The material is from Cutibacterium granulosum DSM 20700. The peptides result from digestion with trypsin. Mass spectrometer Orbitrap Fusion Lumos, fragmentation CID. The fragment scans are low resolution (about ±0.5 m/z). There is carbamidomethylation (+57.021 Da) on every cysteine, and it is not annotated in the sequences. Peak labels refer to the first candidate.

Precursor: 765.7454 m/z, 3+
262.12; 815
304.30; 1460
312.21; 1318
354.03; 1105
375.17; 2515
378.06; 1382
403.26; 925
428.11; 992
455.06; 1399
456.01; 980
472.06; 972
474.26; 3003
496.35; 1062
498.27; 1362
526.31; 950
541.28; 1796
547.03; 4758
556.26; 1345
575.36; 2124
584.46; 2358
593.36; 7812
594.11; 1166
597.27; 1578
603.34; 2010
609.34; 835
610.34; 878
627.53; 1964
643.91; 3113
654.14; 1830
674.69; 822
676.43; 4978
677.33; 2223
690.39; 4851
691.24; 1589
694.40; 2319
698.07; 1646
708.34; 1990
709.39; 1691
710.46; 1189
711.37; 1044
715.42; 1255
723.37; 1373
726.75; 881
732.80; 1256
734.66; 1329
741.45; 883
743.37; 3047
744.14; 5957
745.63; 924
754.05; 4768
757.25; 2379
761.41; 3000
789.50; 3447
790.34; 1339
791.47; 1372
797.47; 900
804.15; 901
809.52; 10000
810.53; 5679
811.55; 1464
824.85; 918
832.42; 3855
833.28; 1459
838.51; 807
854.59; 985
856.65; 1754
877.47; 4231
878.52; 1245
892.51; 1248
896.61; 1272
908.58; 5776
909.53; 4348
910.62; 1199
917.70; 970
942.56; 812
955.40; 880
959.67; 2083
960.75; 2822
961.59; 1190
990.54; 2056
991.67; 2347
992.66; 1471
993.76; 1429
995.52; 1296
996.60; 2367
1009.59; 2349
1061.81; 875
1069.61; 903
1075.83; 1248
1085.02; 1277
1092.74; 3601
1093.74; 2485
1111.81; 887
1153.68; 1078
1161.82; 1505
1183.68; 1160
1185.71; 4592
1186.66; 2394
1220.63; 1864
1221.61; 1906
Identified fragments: y(2) = 304.30, y(3) = 375.17, y(4) = 474.26, b(5) = 498.27, b(11)-H2O++ = 547.03, y(11)++ = 593.36, b(6) = 597.27, y(5) = 603.34, y(12)++ = 643.91, y(6) = 690.39, y(6) M+1 = 691.24, y(13)++ = 694.40, y(14)++ = 744.14, y(7) = 761.41, b(8)-H2O = 791.47, b(8) = 809.52, b(8) M+1 = 810.53, y(8) = 832.42, y(8) M+1 = 833.28, b(9) = 908.58, b(20)++ = 996.60, b(10) = 1009.59, y(11) = 1185.71, y(11) M+1 = 1186.66
Candidates, best first:
1) VPTAEVLVVTTPQQAASEVAER	0.99
PTMs: none; Formula: C99H167N27O35; Precursor error: +1.1 ppm; Backbone bonds with an ion: 13 of 21; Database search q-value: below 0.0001; Measured neutral mass: 2294.214 Da